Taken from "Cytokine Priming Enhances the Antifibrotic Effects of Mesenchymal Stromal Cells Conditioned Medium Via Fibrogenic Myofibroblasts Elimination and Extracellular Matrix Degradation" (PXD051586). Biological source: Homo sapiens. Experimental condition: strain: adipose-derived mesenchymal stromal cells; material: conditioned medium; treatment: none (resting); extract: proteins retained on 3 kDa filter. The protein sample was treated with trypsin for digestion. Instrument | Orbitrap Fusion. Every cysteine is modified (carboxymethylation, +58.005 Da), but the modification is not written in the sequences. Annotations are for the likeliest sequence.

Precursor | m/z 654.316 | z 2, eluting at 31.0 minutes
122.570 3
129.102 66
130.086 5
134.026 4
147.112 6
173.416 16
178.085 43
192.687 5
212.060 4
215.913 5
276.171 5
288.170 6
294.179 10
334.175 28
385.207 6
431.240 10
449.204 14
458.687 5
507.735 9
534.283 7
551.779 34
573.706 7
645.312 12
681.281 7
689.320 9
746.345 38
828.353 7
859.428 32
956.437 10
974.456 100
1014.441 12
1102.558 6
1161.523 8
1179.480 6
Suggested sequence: no confident match
Observed mass: 1306.617 Da